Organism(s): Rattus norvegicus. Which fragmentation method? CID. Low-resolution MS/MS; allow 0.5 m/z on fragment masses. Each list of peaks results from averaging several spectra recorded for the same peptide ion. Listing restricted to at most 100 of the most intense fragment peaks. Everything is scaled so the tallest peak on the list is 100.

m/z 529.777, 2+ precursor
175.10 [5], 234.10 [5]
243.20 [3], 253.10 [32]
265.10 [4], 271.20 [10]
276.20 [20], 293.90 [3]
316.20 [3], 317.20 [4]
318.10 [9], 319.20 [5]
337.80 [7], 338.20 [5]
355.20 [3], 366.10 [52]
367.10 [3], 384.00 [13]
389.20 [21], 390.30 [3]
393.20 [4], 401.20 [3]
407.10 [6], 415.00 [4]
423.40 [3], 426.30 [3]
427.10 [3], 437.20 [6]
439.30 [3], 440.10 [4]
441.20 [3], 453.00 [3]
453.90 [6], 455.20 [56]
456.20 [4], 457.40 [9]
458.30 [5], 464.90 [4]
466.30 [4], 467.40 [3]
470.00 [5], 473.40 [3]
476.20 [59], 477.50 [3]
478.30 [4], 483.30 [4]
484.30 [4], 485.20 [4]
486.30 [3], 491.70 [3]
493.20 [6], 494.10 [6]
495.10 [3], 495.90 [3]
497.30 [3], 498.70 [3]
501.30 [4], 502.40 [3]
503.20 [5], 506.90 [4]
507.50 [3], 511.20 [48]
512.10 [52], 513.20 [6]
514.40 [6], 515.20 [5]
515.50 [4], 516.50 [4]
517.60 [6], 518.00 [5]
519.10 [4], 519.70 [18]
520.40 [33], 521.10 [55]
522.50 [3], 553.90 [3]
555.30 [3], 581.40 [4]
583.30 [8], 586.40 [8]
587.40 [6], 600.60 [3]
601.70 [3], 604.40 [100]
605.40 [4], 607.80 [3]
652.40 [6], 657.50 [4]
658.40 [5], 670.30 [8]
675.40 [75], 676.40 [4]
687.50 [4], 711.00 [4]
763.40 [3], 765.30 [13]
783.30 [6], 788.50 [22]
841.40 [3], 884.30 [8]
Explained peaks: 276.20 y2 +EK, 604.40 y5 +EAQ, 675.40 y6 +A, 788.50 y7 +L, 271.20 b3 +QAA, 455.20 b5 +LA, 658.40 y6-NH3, 253.10 b3-H2O, 765.30 b8-H2O, 243.20 a3, 521.10 parent-H2O^2, 456.20 b5 M+1, 605.40 y5 M+1, 676.40 y6 M+1
Interpretation: QAALAEAQEK 90%
Modified residues: none
Share of listed intensity explained: 39%
Bond coverage: 4 of 9